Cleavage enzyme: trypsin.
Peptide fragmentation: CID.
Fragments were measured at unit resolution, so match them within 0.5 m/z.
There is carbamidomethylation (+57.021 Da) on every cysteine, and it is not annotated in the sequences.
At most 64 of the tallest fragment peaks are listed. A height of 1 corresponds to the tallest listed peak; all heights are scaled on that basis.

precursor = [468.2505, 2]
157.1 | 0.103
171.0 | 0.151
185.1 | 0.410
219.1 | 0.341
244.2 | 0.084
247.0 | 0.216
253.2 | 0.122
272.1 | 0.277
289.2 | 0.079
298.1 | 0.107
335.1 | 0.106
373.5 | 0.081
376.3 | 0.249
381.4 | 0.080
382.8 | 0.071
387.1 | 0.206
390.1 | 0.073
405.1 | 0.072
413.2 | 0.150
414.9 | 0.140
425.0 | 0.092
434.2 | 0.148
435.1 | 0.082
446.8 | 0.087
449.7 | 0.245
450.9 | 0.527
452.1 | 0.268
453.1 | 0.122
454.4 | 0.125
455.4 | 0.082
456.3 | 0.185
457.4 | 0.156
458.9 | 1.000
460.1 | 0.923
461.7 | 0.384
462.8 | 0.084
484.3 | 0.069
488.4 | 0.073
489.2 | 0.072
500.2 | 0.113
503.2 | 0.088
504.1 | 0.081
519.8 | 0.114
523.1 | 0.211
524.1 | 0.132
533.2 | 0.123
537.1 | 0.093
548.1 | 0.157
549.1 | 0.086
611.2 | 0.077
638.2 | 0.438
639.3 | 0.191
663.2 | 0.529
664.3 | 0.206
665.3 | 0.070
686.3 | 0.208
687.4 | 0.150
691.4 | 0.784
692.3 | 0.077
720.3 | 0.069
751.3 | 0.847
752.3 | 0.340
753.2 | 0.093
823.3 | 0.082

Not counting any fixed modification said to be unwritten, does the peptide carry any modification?
Modifications to report: none.

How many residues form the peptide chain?
8 residues long.

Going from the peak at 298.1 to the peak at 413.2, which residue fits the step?
With a residue mass of 115.0, aspartate (D) matches the gap of 115.1.

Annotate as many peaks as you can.
458.9 is prec-H2O++; 751.3 is y6; 638.2 is y5; 185.1 is b2; 752.3 is y6 iso1; 272.1 is y2-NH3; 452.1 is y3; 376.3 is y6++; 523.1 is y4; 639.3 is y5 iso1; 413.2 is b4; 298.1 is b3; 157.1 is a2 or y1-H2O; 289.2 is y2; 484.3 is b5

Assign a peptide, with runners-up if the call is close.
LALDAYNR
Match confidence: confident
Alternative assignments: n/a

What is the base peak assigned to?
Identity of m/z 458.9: prec-H2O++ - the whole peptide after loss of water.

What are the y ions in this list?
y2, y3, y4, y5 and y6.

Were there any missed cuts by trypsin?
No missed cleavages.